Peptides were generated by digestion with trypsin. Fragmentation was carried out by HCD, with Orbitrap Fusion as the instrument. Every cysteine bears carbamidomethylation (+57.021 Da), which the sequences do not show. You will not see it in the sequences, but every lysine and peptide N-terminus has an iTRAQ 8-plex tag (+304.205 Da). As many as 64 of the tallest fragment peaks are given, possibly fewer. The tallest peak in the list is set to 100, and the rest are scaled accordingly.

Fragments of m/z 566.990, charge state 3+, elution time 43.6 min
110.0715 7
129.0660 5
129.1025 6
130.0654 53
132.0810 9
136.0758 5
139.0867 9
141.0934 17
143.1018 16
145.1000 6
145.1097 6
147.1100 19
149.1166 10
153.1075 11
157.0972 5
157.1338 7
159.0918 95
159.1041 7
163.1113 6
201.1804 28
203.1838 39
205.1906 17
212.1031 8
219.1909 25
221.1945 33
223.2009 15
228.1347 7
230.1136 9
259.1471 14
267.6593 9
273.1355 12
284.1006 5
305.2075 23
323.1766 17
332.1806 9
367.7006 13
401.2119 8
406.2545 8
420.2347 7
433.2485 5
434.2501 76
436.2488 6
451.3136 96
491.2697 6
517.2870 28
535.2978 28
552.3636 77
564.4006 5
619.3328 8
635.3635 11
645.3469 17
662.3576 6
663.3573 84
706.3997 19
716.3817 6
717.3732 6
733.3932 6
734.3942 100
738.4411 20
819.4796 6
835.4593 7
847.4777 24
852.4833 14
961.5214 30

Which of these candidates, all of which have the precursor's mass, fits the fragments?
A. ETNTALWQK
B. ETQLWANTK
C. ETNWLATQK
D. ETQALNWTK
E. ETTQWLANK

(D)
b and y ions matched to peaks: 3 for A, 5 for B, 3 for C, 10 for D and 3 for E.

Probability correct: 99%
Fragment assignments: Imm-W at 159.0918, int(TQ-H2O) at 212.1031, int(LN) at 228.1347, int(TQ) at 230.1136, a1 at 406.2545, b1 at 434.2501, y1 at 451.3136, b2-H2O at 517.2870, b2 at 535.2978, y2 at 552.3636, a3 at 635.3635, b3-H2O at 645.3469, b3 at 663.3573, a4 at 706.3997, b4-H2O at 716.3817, b4-NH3 at 717.3732, b4 at 734.3942, y3 at 738.4411, a5 at 819.4796, y4-NH3 at 835.4593, b5 at 847.4777, y4 at 852.4833, b6 at 961.5214